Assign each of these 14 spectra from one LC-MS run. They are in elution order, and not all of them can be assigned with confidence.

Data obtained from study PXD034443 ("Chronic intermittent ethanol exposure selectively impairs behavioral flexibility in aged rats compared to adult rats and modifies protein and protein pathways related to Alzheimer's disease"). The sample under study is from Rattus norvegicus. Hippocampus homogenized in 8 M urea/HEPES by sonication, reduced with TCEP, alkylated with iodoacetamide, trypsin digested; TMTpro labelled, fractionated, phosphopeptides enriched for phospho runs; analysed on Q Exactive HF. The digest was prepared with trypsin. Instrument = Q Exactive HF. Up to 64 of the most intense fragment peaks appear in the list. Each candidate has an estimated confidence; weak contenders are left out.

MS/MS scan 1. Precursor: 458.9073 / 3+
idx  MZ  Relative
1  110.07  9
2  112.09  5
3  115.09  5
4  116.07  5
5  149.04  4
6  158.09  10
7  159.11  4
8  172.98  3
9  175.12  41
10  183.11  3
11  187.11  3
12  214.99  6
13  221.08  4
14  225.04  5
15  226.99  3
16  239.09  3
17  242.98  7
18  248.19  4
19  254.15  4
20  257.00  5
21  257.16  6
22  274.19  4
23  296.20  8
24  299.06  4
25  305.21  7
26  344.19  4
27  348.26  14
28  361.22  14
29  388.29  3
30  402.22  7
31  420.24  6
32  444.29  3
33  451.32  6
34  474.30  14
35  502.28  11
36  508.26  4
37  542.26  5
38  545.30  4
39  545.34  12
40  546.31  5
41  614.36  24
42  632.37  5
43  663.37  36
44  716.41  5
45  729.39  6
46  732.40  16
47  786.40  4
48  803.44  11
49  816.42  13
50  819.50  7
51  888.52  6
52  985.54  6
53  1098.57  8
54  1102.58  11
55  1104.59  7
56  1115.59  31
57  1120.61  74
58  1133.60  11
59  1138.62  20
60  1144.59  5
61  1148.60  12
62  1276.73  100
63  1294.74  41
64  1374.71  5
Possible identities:
- (tmtpro)-RSDS(ph)AISVR (0.98)
Bonds covered: 6 of 8 | Neutral mass: 1373.700 Da
Assignments: imm. R-NH3 at 112.09; y1-NH3 at 158.09; y1 at 175.12; y2-NH3 at 257.16; y2 at 274.19; intact tag at 305.21; y3-NH3 at 344.19; y3 at 361.22; b5-H3PO4++ at 402.22; y4 at 474.30; b7-H3PO4++ at 502.28; b7-H2O++ at 542.26; y5 at 545.34; y6-H3PO4 at 614.36; b3 at 663.37; y7-H3PO4 at 729.39; b4-H3PO4 at 732.40; y8-H3PO4 at 816.42; parent at 1374.71

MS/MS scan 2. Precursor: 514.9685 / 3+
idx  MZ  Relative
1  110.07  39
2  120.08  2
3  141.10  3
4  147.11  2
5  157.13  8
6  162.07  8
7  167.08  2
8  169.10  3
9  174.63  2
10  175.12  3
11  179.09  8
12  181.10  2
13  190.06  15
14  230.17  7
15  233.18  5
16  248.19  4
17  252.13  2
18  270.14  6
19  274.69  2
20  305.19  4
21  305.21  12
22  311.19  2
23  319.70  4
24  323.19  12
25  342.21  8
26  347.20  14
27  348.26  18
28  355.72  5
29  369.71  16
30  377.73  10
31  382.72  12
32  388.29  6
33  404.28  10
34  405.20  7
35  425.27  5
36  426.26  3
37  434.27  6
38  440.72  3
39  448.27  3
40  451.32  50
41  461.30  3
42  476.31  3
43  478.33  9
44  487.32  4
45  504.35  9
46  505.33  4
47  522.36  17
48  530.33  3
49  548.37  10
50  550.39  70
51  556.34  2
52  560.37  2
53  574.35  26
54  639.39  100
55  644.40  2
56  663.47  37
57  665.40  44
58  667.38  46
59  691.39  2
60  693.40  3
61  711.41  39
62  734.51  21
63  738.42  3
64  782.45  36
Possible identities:
- (tmtpro)-VTS(ph)HAIVK(tmtpro) (0.95)
Bonds covered: 6 of 7 | Neutral mass: 1541.884 Da
Assignments: imm. H at 110.07; intact tag at 305.21; b1 at 404.28; b4++ at 405.20; b5++ at 440.72; b6-H3PO4++ at 448.27; y1 at 451.32; b2-H2O at 487.32; b2 at 505.33; y2 at 550.39; b3-H3PO4 at 574.35; y3 at 663.47; b4-H3PO4 at 711.41; y4 at 734.51; b5-H3PO4 at 782.45

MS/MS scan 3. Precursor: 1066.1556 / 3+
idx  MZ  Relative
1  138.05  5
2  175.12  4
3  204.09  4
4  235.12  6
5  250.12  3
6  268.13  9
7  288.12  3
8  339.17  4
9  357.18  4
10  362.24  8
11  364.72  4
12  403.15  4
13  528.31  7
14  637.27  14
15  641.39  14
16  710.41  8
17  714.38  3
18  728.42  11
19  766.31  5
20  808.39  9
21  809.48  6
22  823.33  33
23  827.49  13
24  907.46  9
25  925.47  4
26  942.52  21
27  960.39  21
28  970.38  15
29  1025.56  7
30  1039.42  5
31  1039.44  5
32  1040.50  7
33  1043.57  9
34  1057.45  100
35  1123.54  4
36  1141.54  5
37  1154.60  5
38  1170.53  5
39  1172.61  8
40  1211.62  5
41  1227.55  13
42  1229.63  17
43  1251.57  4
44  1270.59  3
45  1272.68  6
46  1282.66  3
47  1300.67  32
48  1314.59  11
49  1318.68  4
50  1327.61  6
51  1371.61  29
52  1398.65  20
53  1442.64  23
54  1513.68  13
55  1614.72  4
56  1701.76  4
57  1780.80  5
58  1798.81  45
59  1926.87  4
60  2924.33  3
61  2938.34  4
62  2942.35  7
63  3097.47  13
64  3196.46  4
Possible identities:
- (tmtpro)-GPS(ph)LSVDTEGAPSTAAGSGLPHGEGSTGC(cam)R (0.99)
Bonds covered: 21 of 29 | Neutral mass: 3195.445 Da
Assignments: y1 at 175.12; int PH at 235.12; int TEG at 288.12; int APST at 357.18; b1 at 362.24; int DTEG at 403.15; b3-H3PO4 at 528.31; y6 at 637.27; b4-H3PO4 at 641.39; b5-H3PO4 at 728.42; y7 at 766.31; b5-H2O at 808.39; y8 at 823.33; b6-H3PO4 at 827.49; b6-H2O at 907.46; b6 at 925.47; b7-H3PO4 at 942.52; y9 at 960.39; y10-H2O at 1039.44; b7 at 1040.50; b8-H3PO4 at 1043.57; y10 at 1057.45; b8-H2O at 1123.54; b8 at 1141.54; y11 at 1170.53; b9-H3PO4 at 1172.61; y12 at 1227.55; b10-H3PO4 at 1229.63; b9 at 1270.59; b11-H3PO4 at 1300.67; y13 at 1314.59; b10 at 1327.61; y14 at 1371.61; b11 at 1398.65; y15 at 1442.64; y16 at 1513.68; y17 at 1614.72; y18 at 1701.76; y19-H2O at 1780.80; y19 at 1798.81; y21 at 1926.87; parent at 3196.46

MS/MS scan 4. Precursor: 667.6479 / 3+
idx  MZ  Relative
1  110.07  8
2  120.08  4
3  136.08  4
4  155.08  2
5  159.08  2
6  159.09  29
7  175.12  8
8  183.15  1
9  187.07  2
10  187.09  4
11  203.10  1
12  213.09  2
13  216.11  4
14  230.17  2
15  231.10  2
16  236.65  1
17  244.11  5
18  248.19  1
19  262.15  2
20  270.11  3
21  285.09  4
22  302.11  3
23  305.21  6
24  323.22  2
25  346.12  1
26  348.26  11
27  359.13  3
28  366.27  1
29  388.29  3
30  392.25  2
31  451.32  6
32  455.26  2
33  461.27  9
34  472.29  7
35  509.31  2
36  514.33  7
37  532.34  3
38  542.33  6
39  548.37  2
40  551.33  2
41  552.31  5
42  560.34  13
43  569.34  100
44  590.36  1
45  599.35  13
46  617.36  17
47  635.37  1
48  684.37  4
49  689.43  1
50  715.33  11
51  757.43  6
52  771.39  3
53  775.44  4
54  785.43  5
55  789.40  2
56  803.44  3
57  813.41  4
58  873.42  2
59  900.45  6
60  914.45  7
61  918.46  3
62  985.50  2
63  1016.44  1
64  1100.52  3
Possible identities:
- (tmtpro)-SS(ph)VGWDATEDPPLSR (0.95)
Bonds covered: 11 of 14 | Neutral mass: 1999.922 Da
Assignments: int DA-CO at 159.08; imm. W at 159.09; y1 at 175.12; int DA at 187.07; int TE-CO at 203.10; int DP at 213.09; int GW-CO at 216.11; int TE at 231.10; y4++ at 236.65; int GW at 244.11; y2 at 262.15; int WD at 302.11; intact tag at 305.21; int TED at 346.12; int GWD at 359.13; b1 at 392.25; y4-NH3 at 455.26; b2-H3PO4 at 461.27; y4 at 472.29; y5-H2O at 551.33; y5-NH3 at 552.31; b3-H3PO4 at 560.34; y5 at 569.34; b4-H3PO4 at 617.36; y6 at 684.37; b4 at 715.33; b5-H3PO4 at 803.44; y7 at 813.41; y8 at 914.45; b6-H3PO4 at 918.46; y9 at 985.50; b6 at 1016.44; y10 at 1100.52

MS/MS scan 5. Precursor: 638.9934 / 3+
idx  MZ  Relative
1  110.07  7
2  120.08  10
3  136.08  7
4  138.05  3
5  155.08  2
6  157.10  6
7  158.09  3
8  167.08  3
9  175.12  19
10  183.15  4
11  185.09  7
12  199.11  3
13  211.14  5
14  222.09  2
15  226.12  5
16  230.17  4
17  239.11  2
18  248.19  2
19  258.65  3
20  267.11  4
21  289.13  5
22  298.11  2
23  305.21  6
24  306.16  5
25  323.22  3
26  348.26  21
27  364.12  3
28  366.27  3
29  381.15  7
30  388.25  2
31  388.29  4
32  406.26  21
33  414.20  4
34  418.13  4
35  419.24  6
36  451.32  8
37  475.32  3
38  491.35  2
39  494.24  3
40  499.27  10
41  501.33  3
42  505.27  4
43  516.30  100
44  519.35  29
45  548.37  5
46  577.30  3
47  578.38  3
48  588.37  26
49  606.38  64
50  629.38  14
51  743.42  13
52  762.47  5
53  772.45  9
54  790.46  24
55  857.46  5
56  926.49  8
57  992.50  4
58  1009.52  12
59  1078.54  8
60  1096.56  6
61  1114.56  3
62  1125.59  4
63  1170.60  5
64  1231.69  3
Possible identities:
- (tmtpro)-TISPSTS(ph)NNIPLMR (0.95)
Bonds covered: 11 of 13 | Neutral mass: 1913.958 Da
Assignments: int SP-CO at 157.10; y1-NH3 at 158.09; int SP-H2O at 167.08; y1 at 175.12; int IP-CO at 183.15; int SP at 185.09; int IP at 211.14; y4++ at 258.65; y2-NH3 at 289.13; intact tag at 305.21; y2 at 306.16; b1 at 406.26; y3 at 419.24; a2 at 491.35; y4-NH3 at 499.27; b2-H2O at 501.33; y4 at 516.30; b2 at 519.35; a3 at 578.38; b3-H2O at 588.37; b3 at 606.38; y5 at 629.38; y6 at 743.42; a5 at 762.47; b5-H2O at 772.45; b5 at 790.46; y7 at 857.46; y8-H3PO4 at 926.49; y10-H3PO4 at 1114.56

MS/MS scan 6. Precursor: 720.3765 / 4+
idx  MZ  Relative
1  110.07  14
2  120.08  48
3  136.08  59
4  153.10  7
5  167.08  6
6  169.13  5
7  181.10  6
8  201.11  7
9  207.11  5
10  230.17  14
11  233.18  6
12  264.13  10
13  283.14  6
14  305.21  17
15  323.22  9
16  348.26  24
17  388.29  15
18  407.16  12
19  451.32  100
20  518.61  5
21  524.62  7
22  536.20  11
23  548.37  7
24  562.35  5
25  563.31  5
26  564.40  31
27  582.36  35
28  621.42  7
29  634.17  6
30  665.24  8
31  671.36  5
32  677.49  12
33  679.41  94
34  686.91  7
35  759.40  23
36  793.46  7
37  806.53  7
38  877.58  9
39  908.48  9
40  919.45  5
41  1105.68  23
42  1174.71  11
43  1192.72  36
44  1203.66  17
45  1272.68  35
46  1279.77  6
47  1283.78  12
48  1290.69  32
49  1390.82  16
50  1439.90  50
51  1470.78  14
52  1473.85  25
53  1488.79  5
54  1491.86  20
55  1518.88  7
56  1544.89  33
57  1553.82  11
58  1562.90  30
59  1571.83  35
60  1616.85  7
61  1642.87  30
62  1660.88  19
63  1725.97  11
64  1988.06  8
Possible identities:
- (tmtpro)-K(tmtpro)AS(ph)LDSPTTAYFDNPMK(tmtpro) (0.85)
- (tmtpro)-K(tmtpro)ASLDS(ph)PTTAYFDNPMK(tmtpro) (0.10)
Bonds covered: 9 of 16 | Neutral mass: 2877.477 Da
Assignments (top candidate): imm. F at 120.08; imm. Y at 136.08; intact tag at 305.21; y1 at 451.32; y2 at 582.36; y3 at 679.41; y4 at 793.46; b3-H3PO4 at 877.58; y5 at 908.48; b5-H3PO4 at 1105.68; b6-H3PO4 at 1192.72; b5 at 1203.66; b6-H2O at 1272.68; b6 at 1290.69; b8-H3PO4 at 1390.82; b8-H2O at 1470.78; b8 at 1488.79; b9-H3PO4 at 1491.86; b10-H3PO4 at 1562.90; b9-H2O at 1571.83; b10-H2O at 1642.87; b10 at 1660.88; b11-H3PO4 at 1725.97; b13-H3PO4 at 1988.06

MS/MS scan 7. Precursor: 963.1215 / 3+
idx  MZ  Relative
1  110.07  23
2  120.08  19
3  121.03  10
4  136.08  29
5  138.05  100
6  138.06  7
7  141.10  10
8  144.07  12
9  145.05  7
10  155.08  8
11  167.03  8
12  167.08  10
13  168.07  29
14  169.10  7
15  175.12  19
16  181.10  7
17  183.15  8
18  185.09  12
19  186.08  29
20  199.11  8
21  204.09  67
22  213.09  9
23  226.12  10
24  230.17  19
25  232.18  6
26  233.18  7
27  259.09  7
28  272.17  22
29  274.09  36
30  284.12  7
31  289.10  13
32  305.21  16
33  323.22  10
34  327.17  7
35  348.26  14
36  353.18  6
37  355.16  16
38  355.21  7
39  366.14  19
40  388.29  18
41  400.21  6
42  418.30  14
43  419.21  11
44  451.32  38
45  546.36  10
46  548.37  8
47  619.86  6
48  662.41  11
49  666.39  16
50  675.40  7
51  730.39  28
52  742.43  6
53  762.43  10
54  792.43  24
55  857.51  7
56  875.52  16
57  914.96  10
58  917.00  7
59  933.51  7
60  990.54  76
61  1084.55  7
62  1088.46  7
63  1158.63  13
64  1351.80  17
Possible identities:
- (tmtpro)-LQESIDPAGEETMSPTS(ph)PTLM(ox)PR (0.70)
- (tmtpro)-LQESIDPAGEETMS(ph)PTSPTLM(ox)PR (0.20)
- (tmtpro)-LQESIDPAGEETMSPT(ph)SPTLM(ox)PR (0.05)
Neutral mass: 2886.343 Da
Assignments (top candidate): y1 at 175.12; int PAG at 226.12; y2 at 272.17; int DPA at 284.12; intact tag at 305.21; int PAGE at 355.16; y3-CH4SO at 355.21; y7-H3PO4++ at 400.21; b1 at 418.30; y3 at 419.21; b2 at 546.36; y6-CH4SO at 666.39; b3 at 675.40; y6 at 730.39; b4 at 762.43; b5-H2O at 857.51; b5 at 875.52; b6 at 990.54; y10-H3PO4 at 1084.55; b8 at 1158.63

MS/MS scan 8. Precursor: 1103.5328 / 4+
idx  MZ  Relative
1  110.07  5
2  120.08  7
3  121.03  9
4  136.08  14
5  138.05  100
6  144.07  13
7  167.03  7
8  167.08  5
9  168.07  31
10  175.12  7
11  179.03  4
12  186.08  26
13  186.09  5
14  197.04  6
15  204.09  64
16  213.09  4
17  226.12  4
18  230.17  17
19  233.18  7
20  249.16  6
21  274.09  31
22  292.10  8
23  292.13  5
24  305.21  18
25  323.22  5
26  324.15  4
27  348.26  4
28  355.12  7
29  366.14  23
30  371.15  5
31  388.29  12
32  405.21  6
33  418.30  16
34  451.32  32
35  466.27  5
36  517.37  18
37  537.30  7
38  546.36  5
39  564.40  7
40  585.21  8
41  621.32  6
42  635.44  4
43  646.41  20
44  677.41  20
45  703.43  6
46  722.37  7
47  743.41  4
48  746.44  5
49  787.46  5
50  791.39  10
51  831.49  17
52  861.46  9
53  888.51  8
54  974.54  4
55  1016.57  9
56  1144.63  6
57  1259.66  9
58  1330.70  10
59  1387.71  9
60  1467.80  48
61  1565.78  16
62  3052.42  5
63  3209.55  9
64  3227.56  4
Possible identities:
- (tmtpro)-IVEGQGQGADAGPSADEVNNNTC(cam)SAVPPEGLLDS(ph)PEK(tmtpro) (0.90)
Bonds covered: 14 of 36 | Neutral mass: 4410.102 Da
Assignments: int AGP at 226.12; intact tag at 305.21; int PPE at 324.15; b1 at 418.30; y1 at 451.32; b2 at 517.37; b3 at 646.41; y3 at 677.41; b4 at 703.43; y4-H3PO4 at 746.44; b5 at 831.49; y5-H3PO4 at 861.46; b6 at 888.51; y6-H3PO4 at 974.54; b7 at 1016.57; b9 at 1144.63; b10 at 1259.66; b11 at 1330.70; b12 at 1387.71; y11-H3PO4 at 1467.80; y11 at 1565.78

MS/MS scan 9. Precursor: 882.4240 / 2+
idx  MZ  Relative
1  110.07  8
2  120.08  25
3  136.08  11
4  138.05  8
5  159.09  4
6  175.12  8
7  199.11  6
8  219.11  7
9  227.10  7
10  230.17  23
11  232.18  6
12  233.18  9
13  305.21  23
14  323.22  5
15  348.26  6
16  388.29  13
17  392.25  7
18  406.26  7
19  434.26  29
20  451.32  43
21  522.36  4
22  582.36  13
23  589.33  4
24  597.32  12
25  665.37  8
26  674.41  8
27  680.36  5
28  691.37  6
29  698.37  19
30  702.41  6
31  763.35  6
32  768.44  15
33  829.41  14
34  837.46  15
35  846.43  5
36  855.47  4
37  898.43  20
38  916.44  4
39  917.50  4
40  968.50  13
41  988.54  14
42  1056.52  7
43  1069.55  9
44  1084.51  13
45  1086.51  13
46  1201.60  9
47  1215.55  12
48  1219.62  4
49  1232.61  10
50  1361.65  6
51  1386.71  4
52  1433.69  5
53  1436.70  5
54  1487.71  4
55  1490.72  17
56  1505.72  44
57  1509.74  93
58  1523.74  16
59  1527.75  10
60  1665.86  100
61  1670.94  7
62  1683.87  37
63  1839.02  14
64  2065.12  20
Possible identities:
- (tmtpro)-EYTMS(ph)WMK(tmtpro) (0.99)
Bonds covered: 7 of 7 | Neutral mass: 1762.833 Da
Assignments: imm. Y at 136.08; imm. W at 159.09; intact tag at 305.21; a1 at 406.26; b1 at 434.26; y1 at 451.32; y2 at 582.36; b2 at 597.32; b3-H2O at 680.36; b3 at 698.37; y3 at 768.44; b4 at 829.41; y4-H3PO4 at 837.46; b5-H3PO4 at 898.43; y5-H3PO4 at 968.50; y6-H3PO4 at 1069.55; b6-H3PO4 at 1084.51; b7-H3PO4 at 1215.55; y7-H3PO4 at 1232.61

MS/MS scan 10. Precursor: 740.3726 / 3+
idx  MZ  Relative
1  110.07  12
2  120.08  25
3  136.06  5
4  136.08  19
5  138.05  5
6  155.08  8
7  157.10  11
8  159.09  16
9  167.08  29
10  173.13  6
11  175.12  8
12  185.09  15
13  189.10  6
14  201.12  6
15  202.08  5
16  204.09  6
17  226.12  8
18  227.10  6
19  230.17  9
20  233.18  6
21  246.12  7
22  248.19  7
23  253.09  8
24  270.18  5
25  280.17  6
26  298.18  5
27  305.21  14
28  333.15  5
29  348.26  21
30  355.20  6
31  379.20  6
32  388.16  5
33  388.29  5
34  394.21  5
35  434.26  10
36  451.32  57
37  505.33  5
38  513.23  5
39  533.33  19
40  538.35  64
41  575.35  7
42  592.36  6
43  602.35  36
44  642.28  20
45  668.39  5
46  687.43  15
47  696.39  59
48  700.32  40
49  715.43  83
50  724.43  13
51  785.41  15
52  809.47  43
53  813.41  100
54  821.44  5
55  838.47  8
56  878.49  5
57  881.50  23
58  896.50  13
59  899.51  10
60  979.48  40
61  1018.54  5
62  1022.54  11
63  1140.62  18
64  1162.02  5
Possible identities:
- (tmtpro)-EVYLSGS(ph)FNNWSK(tmtpro) (0.98)
Bonds covered: 9 of 12 | Neutral mass: 2218.096 Da
Assignments: imm. F at 120.08; imm. Y at 136.08; imm. W at 159.09; intact tag at 305.21; int NWS at 388.16; b1 at 434.26; y1 at 451.32; a2 at 505.33; b2 at 533.33; y2 at 538.35; a3 at 668.39; b3 at 696.39; y3 at 724.43; b4 at 809.47; y4-NH3 at 821.44; y4 at 838.47; b5-H2O at 878.49; b5 at 896.50; b7-H3PO4 at 1022.54

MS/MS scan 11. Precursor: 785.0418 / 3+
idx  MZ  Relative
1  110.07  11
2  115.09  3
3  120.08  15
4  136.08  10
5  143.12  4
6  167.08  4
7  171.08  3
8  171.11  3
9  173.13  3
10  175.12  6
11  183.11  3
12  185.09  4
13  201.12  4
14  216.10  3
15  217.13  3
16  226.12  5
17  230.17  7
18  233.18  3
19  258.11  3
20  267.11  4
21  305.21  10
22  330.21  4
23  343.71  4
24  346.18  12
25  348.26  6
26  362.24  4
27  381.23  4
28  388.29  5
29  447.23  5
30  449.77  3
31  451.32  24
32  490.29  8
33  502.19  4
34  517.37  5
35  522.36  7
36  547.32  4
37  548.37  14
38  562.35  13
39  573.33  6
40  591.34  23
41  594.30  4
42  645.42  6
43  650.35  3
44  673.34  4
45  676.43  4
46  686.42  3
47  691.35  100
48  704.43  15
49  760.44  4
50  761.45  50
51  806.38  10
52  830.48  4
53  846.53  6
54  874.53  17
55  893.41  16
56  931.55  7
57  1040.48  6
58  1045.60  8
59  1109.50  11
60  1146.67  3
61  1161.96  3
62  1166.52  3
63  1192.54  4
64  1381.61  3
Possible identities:
- (tmtpro)-GQTLGLGNTS(ph)FSDPFTGGGR (0.90)
- (tmtpro)-GQTLGLGNT(ph)SFSDPFTGGGR (0.05)
Bonds covered: 16 of 19 | Neutral mass: 2352.104 Da
Assignments (top candidate): imm. F at 120.08; int LG-CO at 143.12; int LG at 171.11; y1 at 175.12; int NT at 216.10; intact tag at 305.21; y4 at 346.18; b1 at 362.24; y5 at 447.23; b2 at 490.29; b3-H2O at 573.33; b3 at 591.34; y6 at 594.30; y7-H2O at 673.34; a4 at 676.43; b4-H2O at 686.42; y7 at 691.35; b4 at 704.43; b5 at 761.45; y8 at 806.38; a6 at 846.53; b6 at 874.53; y9 at 893.41; b7 at 931.55; y10 at 1040.48; b8 at 1045.60; y11-H3PO4 at 1109.50; y14-H3PO4 at 1381.61

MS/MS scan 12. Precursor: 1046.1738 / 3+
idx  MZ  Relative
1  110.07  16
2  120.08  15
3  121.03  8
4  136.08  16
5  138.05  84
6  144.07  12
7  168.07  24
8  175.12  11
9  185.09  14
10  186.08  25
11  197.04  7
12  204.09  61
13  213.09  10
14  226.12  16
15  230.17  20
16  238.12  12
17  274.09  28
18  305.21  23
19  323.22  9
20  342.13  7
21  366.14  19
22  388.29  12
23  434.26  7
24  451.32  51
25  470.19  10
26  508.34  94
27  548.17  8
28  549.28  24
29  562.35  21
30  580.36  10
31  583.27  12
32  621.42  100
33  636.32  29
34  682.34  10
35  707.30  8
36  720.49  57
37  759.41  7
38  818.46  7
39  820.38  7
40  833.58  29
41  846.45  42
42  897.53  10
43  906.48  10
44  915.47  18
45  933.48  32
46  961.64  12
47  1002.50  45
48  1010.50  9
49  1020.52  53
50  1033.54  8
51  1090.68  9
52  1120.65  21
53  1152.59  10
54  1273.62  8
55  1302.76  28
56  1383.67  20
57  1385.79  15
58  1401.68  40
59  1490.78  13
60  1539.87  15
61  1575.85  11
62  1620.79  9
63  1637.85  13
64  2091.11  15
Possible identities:
- (tmtpro)-EDSPLSSPSS(ph)QPGT(ph)PDEQLVLGK(tmtpro) (0.50)
- (tmtpro)-EDSPLSSPS(ph)SQPGT(ph)PDEQLVLGK(tmtpro) (0.40)
Neutral mass: 3135.500 Da
Assignments (top candidate): int SP at 185.09; int PD at 213.09; int QP at 226.12; intact tag at 305.21; int PDE at 342.13; b1 at 434.26; y1 at 451.32; int PDEQ at 470.19; y2 at 508.34; int PGT(ph)PD at 548.17; b2 at 549.28; int PDEQL at 583.27; y3 at 621.42; b3 at 636.32; int PDEQLV at 682.34; y4 at 720.49; a5 at 818.46; y5 at 833.58; b5 at 846.45; b6-H2O at 915.47; b6 at 933.48; y6 at 961.64; b7-H2O at 1002.50; b7 at 1020.52; y7 at 1090.68; b10-H3PO4 at 1273.62; y9 at 1302.76; y10-H3PO4 at 1385.79; b11-H3PO4 at 1401.68; y12-H3PO4 at 1539.87; y12 at 1637.85

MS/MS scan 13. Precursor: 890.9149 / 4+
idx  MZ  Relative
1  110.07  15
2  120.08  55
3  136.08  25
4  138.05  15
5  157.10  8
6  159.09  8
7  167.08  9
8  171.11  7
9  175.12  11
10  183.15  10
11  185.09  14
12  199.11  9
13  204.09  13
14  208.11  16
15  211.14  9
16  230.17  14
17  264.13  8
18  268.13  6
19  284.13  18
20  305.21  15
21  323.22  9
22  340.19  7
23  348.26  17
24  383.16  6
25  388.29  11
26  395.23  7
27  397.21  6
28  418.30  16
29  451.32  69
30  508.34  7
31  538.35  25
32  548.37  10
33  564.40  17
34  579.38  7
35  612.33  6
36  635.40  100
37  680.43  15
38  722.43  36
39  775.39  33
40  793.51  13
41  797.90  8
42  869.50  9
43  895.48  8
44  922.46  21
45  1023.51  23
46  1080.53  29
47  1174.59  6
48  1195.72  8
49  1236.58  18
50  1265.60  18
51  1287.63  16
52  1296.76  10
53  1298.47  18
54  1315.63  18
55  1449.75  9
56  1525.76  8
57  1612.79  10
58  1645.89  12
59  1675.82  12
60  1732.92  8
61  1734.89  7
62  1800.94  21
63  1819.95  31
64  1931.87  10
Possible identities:
- (tmtpro)-GYSYFTGSS(ph)PPLSPSTPSES(ph)PTFSPSK(tmtpro) (0.30)
- (tmtpro)-GYSYFTGSSPPLS(ph)PSTPSES(ph)PTFSPSK(tmtpro) (0.10)
- (tmtpro)-GYSYFTGSS(ph)PPLS(ph)PSTPSESPTFSPSK(tmtpro) (0.10)
- (tmtpro)-GYSYFTGS(ph)SPPLSPSTPSES(ph)PTFSPSK(tmtpro) (0.10)
Neutral mass: 3559.630 Da
Assignments (top candidate): imm. F at 120.08; imm. Y at 136.08; int SP-CO at 157.10; int SP-H2O at 167.08; int TP-CO at 171.11; int PL-CO at 183.15; int SP at 185.09; int TP at 199.11; int PL at 211.14; intact tag at 305.21; int PPLS at 395.23; y1 at 451.32; y2 at 538.35; b3 at 612.33; y3 at 635.40; y4 at 722.43; b4 at 775.39; y5 at 869.50; b5 at 922.46; b6 at 1023.51; b7 at 1080.53; b9-H3PO4 at 1236.58; y11-H3PO4 at 1449.75; y14-H3PO4 at 1734.89

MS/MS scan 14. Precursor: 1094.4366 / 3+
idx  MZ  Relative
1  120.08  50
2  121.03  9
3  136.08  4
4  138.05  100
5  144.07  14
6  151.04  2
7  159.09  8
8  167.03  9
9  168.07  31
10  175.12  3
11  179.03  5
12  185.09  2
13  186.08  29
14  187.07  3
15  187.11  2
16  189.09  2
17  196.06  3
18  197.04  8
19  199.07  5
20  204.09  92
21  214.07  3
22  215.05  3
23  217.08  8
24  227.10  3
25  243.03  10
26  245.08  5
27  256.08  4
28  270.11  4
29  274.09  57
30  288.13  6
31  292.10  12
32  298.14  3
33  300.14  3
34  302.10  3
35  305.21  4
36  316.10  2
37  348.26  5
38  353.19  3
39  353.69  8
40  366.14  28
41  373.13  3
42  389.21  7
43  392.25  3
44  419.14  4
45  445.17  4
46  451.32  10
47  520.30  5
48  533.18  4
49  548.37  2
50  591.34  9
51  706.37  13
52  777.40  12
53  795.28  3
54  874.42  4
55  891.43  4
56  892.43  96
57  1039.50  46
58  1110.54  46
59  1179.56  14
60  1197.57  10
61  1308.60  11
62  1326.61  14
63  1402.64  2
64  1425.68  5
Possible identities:
- (tmtpro)-SQADADFASEVMSVSDWEEFDNS(ph)SED (0.35)
- (tmtpro)-SQADADFASEVMSVSDWEEFDNSS(ph)ED (0.25)
- (tmtpro)-SQADADFASEVMS(ph)VSDWEEFDNSSED (0.20)
- (tmtpro)-SQADADFASEVMSVS(ph)DWEEFDNSSED (0.15)
Neutral mass: 3280.288 Da
Assignments (top candidate): imm. F at 120.08; imm. W at 159.09; int AD at 187.07; int SV at 187.11; int SE-CO at 189.09; int SE-H2O at 199.07; int SE at 217.08; y2-H2O at 245.08; int DAD at 302.10; intact tag at 305.21; int ADAD at 373.13; b1 at 392.25; y4-H3PO4 at 419.14; int WEE at 445.17; b2 at 520.30; y5-H3PO4 at 533.18; b3 at 591.34; b4 at 706.37; b5 at 777.40; y7-H3PO4 at 795.28; b6-H2O at 874.42; b6 at 892.43; b7 at 1039.50; b8 at 1110.54; b9-H2O at 1179.56; b9 at 1197.57; b10-H2O at 1308.60; b10 at 1326.61; b11 at 1425.68